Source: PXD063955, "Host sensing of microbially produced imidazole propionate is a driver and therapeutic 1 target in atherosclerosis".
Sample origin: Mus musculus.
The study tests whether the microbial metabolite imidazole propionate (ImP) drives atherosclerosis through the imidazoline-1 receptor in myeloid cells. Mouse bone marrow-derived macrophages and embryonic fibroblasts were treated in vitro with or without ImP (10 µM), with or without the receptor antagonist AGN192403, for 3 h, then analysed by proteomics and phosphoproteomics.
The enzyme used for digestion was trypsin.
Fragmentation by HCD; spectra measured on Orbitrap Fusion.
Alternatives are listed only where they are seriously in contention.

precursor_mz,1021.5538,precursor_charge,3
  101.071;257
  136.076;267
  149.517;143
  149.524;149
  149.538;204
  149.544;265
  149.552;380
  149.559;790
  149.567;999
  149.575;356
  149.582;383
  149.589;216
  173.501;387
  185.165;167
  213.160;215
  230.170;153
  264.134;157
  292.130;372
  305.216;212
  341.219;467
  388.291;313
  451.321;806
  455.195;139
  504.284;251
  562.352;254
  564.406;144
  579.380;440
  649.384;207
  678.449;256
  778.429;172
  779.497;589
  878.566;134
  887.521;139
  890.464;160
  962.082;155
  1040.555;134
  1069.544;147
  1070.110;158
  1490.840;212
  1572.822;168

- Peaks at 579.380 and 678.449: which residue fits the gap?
  Gap: 99.069 | Match: valine (V) | Residue mass: 99.068

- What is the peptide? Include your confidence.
  VLQYYQESEK[TMTpro]PEELGSVTVQK[TMTpro]
Confidence in the match: 99%

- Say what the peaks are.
  101.071 imm Q, 136.076 imm Y, 185.165 a_2, 213.160 b_2, 305.216 whole tag, 341.219 b_3, 451.321 y_1, 455.195 int(QYY), 504.284 b_4, 562.352 y_2-NH3, 579.380 y_2, 649.384 int(SEK[TMTpro]), 678.449 y_3, 778.429 int(ESEK[TMTpro]), 779.497 y_4, 878.566 y_5, 962.082 y_12++, 1070.110 y_14++, 1490.840 y_11, 1572.822 b_10